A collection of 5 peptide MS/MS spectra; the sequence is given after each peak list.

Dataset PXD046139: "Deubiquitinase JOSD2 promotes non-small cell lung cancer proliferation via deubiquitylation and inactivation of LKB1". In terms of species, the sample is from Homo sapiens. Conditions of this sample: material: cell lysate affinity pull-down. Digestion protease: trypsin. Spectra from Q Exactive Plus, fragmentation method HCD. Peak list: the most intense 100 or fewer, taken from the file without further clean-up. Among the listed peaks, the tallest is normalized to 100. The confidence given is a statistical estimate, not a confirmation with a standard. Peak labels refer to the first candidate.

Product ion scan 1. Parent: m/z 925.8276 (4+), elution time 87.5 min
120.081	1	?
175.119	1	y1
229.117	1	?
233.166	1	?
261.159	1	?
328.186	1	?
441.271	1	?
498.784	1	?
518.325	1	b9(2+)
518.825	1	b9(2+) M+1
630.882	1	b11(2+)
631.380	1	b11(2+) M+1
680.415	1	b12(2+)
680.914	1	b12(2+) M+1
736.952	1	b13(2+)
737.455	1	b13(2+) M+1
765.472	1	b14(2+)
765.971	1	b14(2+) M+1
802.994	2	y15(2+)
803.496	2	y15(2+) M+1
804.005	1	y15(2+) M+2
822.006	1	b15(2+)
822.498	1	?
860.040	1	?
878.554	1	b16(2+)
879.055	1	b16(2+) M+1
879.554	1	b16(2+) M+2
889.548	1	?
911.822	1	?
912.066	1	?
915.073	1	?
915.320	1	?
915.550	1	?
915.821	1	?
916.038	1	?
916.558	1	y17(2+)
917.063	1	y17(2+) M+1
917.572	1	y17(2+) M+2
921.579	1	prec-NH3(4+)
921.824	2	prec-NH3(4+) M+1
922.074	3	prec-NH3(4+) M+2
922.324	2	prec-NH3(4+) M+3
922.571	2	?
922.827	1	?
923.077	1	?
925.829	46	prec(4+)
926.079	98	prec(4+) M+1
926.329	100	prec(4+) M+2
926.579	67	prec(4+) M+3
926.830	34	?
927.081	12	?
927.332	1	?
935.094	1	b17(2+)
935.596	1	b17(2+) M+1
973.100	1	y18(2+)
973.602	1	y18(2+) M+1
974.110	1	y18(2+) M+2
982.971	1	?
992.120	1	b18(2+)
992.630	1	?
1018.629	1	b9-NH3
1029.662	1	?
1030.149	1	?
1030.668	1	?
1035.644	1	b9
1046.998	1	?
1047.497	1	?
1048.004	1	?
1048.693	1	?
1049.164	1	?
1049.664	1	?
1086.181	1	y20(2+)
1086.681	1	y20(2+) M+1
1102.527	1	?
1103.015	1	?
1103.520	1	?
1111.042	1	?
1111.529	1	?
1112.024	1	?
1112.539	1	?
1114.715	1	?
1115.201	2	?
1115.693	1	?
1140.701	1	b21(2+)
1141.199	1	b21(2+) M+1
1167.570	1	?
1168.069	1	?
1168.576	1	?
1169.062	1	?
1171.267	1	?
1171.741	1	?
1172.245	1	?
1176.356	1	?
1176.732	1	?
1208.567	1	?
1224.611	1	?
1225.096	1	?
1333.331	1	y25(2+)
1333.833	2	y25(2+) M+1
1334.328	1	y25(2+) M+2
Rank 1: RRPLSQLALPQVLGLILNLPSPVSLGLLSLPLRR
Estimated probability: 90%
Elemental formula: C170H299N49O42
Calculated monoisotopic mass: 3699.2767 Da
Precursor mass error: +1.2 ppm
Protein: Josephin-2 (JOSD2, Q8TAC2)

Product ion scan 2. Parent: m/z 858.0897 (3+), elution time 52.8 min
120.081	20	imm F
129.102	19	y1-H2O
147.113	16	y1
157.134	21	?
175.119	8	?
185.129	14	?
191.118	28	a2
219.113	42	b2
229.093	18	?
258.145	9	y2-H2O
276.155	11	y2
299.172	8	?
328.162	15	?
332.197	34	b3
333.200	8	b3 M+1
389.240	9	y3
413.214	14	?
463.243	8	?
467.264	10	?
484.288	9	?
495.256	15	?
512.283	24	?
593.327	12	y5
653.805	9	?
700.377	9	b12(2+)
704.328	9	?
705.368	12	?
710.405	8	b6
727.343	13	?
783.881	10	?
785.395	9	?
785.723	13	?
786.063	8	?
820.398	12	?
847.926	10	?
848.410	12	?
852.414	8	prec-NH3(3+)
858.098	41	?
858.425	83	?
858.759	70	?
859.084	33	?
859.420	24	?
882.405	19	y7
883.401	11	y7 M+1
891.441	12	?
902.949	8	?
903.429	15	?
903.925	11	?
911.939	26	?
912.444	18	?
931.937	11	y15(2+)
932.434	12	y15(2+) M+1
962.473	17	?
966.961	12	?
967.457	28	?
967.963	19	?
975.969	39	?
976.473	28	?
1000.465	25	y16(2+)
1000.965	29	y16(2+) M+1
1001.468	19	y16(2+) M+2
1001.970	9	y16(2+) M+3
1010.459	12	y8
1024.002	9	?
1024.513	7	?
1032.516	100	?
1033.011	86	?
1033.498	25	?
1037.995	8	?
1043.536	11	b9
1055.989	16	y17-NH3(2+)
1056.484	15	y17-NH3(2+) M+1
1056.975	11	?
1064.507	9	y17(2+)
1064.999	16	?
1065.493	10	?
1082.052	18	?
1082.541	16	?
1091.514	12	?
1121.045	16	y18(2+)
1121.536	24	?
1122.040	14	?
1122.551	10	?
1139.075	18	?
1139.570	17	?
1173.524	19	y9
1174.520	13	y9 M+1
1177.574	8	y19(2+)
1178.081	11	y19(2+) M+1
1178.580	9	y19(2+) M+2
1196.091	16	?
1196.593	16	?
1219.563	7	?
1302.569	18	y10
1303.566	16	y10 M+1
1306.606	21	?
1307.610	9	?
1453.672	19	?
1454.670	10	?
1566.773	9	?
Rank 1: AFIIQHFADKVEYQC[Carbamidomethyl]EGFLEK
Estimated probability: 99%
Elemental formula: C119H174N28O34S
Calculated monoisotopic mass: 2571.2468 Da
Precursor mass error: +0.2 ppm
Protein: Unconventional myosin-Va (MYO5A, Q9Y4I1)

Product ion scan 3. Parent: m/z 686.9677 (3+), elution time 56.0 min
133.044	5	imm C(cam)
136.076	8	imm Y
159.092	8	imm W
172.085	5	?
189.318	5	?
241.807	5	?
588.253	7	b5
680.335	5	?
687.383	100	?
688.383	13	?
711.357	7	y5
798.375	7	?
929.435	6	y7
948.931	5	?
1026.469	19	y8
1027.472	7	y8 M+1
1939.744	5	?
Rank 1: VQC[Carbamidomethyl]AEVWC[Carbamidomethyl]PMSPEFYR
Estimated probability: 90%
Elemental formula: C91H131N23O26S3
Calculated monoisotopic mass: 2057.8798 Da
Precursor mass error: +0.7 ppm
Protein: General transcription and DNA repair factor IIH helicase/translocase subunit XPB (ERCC3, P19447)

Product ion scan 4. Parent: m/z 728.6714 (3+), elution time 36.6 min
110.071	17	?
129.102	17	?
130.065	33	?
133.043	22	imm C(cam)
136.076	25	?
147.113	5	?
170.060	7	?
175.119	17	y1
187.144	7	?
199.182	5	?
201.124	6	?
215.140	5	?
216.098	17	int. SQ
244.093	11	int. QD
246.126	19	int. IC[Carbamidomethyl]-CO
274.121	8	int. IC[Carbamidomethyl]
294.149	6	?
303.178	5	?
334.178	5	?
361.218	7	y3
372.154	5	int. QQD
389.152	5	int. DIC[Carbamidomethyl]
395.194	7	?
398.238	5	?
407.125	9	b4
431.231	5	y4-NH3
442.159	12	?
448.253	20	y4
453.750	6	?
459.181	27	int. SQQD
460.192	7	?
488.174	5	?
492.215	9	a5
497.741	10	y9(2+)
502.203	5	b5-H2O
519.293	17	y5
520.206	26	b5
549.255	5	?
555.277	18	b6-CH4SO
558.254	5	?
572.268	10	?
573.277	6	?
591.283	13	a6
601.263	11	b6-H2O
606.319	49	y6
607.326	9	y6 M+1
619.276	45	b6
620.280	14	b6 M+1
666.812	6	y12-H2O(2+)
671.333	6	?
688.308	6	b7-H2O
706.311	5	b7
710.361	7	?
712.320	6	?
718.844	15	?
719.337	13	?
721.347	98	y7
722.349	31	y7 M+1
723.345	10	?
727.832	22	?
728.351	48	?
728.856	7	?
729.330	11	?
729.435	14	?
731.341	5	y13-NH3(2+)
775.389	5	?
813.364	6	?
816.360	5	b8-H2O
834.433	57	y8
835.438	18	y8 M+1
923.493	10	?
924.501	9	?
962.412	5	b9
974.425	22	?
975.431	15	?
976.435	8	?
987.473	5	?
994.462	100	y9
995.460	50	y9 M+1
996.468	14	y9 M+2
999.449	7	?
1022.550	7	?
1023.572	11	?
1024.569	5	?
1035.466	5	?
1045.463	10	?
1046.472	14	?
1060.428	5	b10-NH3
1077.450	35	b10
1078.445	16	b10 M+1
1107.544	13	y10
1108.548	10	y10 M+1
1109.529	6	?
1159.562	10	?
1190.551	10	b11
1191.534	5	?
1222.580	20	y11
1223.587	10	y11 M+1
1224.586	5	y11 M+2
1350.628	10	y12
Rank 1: M[Oxidation]GSDLVSQQDIC[Carbamidomethyl]IDSASSVR
Estimated probability: 99%
Elemental formula: C86H146N26O36S2
Calculated monoisotopic mass: 2182.9834 Da
Precursor mass error: +4.1 ppm
Protein: Caspase activity and apoptosis inhibitor 1 (CAAP1, Q9H8G2)

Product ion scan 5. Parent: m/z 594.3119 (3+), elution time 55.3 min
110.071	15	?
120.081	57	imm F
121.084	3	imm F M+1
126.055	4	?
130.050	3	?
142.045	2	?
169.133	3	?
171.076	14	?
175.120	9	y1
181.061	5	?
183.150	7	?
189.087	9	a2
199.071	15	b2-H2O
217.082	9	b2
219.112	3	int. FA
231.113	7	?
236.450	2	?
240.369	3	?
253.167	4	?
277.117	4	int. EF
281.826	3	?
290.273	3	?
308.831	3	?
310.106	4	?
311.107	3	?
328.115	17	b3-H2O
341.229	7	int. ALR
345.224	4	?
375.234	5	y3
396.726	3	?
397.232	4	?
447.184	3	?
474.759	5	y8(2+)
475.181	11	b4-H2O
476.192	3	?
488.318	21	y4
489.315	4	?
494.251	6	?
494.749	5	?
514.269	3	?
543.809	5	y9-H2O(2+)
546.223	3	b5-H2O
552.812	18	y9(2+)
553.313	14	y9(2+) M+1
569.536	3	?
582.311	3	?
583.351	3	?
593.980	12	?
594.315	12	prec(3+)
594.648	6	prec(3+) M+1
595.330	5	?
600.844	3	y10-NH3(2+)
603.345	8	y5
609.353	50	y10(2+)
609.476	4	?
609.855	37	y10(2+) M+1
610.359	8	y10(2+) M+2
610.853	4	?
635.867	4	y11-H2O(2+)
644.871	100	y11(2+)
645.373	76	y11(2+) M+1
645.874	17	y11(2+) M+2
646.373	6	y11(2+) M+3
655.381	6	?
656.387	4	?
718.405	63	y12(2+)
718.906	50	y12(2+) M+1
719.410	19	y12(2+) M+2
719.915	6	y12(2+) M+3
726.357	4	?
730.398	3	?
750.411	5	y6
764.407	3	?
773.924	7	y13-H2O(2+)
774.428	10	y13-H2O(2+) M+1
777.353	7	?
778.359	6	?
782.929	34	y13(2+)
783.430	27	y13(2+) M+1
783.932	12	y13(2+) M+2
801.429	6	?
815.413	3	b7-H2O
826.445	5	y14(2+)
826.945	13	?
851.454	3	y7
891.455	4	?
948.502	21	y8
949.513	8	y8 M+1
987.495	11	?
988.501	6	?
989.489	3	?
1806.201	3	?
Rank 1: ESEFALRPTFDLTVR
Estimated probability: 99%
Elemental formula: C80H125N21O25
Calculated monoisotopic mass: 1779.9155 Da
Precursor mass error: -0.9 ppm
Protein: E3 ISG15--protein ligase HERC5 (HERC5, Q9UII4)